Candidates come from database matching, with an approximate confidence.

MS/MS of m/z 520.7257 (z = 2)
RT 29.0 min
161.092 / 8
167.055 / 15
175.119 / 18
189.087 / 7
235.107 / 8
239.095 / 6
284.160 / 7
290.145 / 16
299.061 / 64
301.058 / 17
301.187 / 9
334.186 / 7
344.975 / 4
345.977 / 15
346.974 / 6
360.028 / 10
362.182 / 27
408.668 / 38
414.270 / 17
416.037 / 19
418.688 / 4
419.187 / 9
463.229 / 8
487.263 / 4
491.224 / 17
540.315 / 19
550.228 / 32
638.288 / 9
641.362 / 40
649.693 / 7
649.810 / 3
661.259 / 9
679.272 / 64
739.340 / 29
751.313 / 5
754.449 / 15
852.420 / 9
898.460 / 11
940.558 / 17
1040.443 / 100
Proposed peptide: [Gln->pyro-Glu]-QIHEMEDR
Estimated probability: 0.99
Modifications: cyclisation to pyroglutamate on the N-terminus
Monoisotopic mass: 1039.4393 Da
Precursor error: -2.3 ppm
Explained intensity: 48%
Cleavages seen: 6 of 7
Fragment assignments:
| m/z | ion |
|---|---|
| 1040.443 | precursor |
| 679.272 | y5 |
| 408.668 | y6++ |
| 550.228 | y4 |
| 362.182 | b3 |
| 175.119 | y1 |
| 491.224 | b4 |
| 290.145 | y2 |
| 419.187 | y3 |
| 661.259 | y5-H2O |
| 463.229 | a4 |
| 334.186 | a3 |
| 751.313 | b6 |

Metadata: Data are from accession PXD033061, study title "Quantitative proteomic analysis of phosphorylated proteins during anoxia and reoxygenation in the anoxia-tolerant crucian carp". Biological source: Carassius carassius. Experimental condition: material: brain; extract: phosphopeptides (TiO2 enrichment). The protease used was trypsin. The instrument in this experiment was Q Exactive.